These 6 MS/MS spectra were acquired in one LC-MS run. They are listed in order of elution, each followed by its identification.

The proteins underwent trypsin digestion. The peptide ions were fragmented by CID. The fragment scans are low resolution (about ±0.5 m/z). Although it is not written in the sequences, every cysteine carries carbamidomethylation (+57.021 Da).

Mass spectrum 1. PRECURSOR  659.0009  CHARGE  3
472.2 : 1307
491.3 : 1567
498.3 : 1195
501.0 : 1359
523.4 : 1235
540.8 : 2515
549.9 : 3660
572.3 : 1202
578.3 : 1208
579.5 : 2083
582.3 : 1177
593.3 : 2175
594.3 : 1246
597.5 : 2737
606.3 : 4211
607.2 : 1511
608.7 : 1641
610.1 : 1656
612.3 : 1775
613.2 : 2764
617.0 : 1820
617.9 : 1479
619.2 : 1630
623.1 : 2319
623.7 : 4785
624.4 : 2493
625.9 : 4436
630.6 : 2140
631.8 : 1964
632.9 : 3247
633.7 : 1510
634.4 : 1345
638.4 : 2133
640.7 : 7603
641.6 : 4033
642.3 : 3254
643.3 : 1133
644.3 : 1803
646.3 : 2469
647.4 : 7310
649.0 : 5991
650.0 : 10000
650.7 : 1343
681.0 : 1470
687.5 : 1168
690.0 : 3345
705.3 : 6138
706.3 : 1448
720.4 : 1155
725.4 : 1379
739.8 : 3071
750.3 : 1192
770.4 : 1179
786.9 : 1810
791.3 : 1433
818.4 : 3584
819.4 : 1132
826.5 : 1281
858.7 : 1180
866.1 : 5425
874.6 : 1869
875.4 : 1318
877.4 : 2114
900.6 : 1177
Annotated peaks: 877.4: y8, 625.9: y12++, 690.0: y13++ +Q, 739.8: y14++ +V, 498.3: b5, 725.4: b7 +VQ, 549.9: b11++, 593.3: b12++ +S, 786.9: b16++, 649.0: b13-H2O++, 597.5: b6 or y11++
Possible peptides:
1. ILTAVVQGMNASEGNSEVR | 90%
Mods: none | Molecular formula: C81H139N25O30S | Order not shown by the fragments: I1-V5, G8-A11, E13-S16, E17-R19

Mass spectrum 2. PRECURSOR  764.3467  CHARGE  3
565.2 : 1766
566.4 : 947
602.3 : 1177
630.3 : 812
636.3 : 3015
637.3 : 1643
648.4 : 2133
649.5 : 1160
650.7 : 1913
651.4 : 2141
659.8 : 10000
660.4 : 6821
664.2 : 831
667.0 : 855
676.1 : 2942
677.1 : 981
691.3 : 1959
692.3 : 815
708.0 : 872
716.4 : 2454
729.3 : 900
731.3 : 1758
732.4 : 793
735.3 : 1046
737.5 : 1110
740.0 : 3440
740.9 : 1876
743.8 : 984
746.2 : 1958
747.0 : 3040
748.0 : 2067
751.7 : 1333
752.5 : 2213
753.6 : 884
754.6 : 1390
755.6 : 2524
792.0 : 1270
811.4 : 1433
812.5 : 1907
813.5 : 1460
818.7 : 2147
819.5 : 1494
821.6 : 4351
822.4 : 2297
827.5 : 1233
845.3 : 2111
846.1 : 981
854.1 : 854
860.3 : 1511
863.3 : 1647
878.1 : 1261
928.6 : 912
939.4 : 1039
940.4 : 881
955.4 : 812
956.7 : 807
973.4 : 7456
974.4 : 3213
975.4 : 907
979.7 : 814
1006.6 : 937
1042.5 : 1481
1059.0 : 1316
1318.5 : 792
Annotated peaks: 691.3: y6, 863.3: y8 +TA, 1318.5: y12, 659.8: y12++, 716.4: y13++ +I, 602.3: b5, 731.3: b6 +E, 860.3: b7 +E, 973.4: b8 +I, 1059.0: b19++, 955.4: b8-H2O, 845.3: y15++ or y8-H2O, 692.3: y6 M+1, 732.4: b6 M+1, 974.4: b8 M+1
Possible peptides:
1. TCVQIEEIPEDNTAGCDAIR | 90%
Mods: only the fixed ones | Molecular formula: C92H151N27O37S2 | Order not shown by the fragments: T1-I5, P9-N12, T13-A14, G15-I19

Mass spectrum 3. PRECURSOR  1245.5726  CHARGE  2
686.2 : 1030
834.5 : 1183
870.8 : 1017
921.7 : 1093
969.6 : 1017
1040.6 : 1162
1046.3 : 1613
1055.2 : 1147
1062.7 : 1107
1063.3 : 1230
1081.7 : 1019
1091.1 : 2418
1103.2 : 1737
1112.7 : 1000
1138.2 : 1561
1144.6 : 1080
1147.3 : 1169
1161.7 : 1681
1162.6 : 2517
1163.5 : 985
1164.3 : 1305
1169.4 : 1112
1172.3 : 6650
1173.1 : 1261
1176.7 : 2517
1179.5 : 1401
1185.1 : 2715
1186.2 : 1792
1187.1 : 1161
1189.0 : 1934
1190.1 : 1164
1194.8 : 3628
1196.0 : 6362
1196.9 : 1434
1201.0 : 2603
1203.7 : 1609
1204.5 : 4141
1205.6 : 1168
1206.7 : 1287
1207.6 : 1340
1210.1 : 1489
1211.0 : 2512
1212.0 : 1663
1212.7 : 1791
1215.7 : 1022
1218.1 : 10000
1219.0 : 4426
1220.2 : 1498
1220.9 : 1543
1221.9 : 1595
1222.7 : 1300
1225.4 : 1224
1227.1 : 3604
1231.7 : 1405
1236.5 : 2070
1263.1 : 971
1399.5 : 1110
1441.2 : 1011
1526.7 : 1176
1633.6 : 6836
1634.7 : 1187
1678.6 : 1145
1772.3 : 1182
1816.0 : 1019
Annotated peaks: 686.2: y5, 1399.5: y11, 1633.6: y13 +PH, 1189.0: y20++, 1526.7: b14, 1172.3: b20++, 1634.7: y13 M+1
Possible peptides:
1. INAQLTSEPHYSQGMFNFDYK | 90%
Mods: none | Molecular formula: C112H160N28O35S | Order not shown by the fragments: N2-E8, P9-H10, Y11-G14, M15-F16, N17-Y20

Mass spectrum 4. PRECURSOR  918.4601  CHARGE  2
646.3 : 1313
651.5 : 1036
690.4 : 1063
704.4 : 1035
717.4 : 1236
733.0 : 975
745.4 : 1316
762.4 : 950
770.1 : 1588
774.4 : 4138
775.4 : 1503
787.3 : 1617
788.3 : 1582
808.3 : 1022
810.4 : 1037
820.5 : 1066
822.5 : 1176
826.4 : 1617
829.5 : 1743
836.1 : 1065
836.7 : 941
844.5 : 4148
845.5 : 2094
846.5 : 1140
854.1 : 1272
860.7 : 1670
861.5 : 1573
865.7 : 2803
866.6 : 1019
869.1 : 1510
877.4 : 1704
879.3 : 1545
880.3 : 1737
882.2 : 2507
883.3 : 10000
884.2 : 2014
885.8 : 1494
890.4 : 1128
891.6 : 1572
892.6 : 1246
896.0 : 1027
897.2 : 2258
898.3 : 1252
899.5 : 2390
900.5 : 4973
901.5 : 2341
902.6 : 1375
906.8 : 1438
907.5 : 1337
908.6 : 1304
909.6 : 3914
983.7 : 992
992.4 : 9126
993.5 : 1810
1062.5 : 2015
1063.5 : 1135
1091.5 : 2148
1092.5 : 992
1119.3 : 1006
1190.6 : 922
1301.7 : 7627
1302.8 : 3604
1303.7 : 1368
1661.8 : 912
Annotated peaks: 646.3: y6, 717.4: y7 +A, 774.4: y8 +G, 992.4: y10 +AF, 1091.5: y11 +V, 1301.7: y13 +PL, 651.5: y13++, 1661.8: y17, 745.4: b8, 844.5: b9 +V, 1062.5: b11 +AF, 1190.6: b13 +GA, 826.4: b9-H2O, 909.6: parent-H2O++, 775.4: y8 M+1, 845.5: b9 M+1, 993.5: y10 M+1, 1063.5: b11 M+1, 1092.5: y11 M+1, 1302.8: y13 M+1
Possible peptides:
1. SSSSDAPLVAFGASDGVIR | 90%
Mods: none | Molecular formula: C78H126N22O29 | Order not shown by the fragments: S3-A6, P7-L8, A10-F11, S14-R19

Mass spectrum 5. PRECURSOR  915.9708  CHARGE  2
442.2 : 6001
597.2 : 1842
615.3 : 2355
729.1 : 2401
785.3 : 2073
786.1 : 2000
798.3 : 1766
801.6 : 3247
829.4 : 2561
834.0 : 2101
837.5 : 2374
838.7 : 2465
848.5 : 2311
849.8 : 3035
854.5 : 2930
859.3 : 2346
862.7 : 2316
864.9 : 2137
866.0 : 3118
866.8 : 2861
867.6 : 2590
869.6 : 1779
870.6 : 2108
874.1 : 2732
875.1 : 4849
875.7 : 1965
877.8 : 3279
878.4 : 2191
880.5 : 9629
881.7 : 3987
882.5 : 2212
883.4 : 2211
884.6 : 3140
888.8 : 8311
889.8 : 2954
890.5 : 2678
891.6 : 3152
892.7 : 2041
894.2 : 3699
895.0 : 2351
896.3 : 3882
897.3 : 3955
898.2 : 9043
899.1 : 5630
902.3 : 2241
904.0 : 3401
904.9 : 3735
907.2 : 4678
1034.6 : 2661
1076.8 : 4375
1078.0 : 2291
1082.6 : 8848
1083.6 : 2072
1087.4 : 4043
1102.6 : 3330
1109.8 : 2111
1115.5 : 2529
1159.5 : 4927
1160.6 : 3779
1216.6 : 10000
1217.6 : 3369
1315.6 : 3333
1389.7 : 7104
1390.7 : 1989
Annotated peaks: 442.2: y4, 1102.6: y9, 1159.5: y10 +G, 1216.6: y11 +G, 1315.6: y12 +V, 615.3: b6, 1389.7: b13, 597.2: b6-H2O, 907.2: parent-H2O++, 1160.6: y10 M+1, 1217.6: y11 M+1, 1390.7: b13 M+1
Possible peptides:
1. DSTVLVGGPYWDVPLGR | 90%
Mods: none | Molecular formula: C84H127N21O25 | Order not shown by the fragments: D1-L5, P9-V13, P14-R17

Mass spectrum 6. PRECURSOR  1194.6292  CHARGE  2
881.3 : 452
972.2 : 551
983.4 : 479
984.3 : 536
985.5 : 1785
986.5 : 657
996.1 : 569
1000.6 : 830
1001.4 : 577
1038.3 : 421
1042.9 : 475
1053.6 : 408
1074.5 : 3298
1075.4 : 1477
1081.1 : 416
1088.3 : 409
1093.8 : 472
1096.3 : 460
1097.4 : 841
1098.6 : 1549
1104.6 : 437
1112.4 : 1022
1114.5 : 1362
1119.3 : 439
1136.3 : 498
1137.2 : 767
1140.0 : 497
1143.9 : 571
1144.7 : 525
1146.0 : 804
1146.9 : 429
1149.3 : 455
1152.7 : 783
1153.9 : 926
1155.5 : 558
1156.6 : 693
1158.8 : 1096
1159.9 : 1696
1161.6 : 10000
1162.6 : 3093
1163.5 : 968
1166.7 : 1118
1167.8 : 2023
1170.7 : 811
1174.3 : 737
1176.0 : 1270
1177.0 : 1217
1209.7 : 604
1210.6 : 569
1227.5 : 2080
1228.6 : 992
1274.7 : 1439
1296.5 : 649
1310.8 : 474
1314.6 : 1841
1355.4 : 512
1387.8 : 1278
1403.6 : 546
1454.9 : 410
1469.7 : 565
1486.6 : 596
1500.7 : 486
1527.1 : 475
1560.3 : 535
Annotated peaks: 1074.5: y12, 1161.6: y13 +S, 1274.7: y14 +L, 1387.8: y15 +L, 1114.5: b10, 1227.5: b11 +L, 1314.6: b12 +S, 983.4: b9-H2O, 1097.4: b10-NH3, 1209.7: b11-H2O, 1075.4: y12 M+1, 1162.6: y13 M+1, 1228.6: b11 M+1
Possible peptides:
1. NLSLEDSELLLSPISSALGSGSAK | 90%
Mods: none | Molecular formula: C102H174N26O39 | Order not shown by the fragments: N1-L9, P13-K24